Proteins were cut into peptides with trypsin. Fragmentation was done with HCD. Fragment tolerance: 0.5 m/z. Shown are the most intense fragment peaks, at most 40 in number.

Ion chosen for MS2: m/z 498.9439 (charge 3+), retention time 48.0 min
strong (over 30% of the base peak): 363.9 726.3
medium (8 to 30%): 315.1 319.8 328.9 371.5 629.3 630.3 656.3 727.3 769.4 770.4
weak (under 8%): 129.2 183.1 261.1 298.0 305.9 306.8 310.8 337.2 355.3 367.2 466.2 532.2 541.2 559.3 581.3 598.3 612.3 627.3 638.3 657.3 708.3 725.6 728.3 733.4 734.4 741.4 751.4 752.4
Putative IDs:
1. LKESTPIPPAAENK: 99%
Calculated monoisotopic mass: 1493.8090 Da
Mass error: +0.6 ppm
Matched intensity: 83%
Backbone bonds with an ion: 7 of 13
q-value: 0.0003
Precursor neutral mass: 1493.810 Da
Order not fixed by the main ion series: L1-K2, E3-T5, A10-E12, N13-K14
Labelled peaks: 261.1: y2, 315.1: y6++, 319.8: b6-H2O++, 328.9: b6++, 363.9: y7++, 532.2: y5, 541.2: b5-H2O, 559.3: b5, 612.3: y6-NH3, 627.3: y12++, 629.3: y6, 630.3: y6 M+1, 638.3: b6-H2O, 656.3: b6, 657.3: b6 M+1, 726.3: y7, 727.3: y7 M+1, 751.4: b7-H2O, 769.4: b7, 770.4: b7 M+1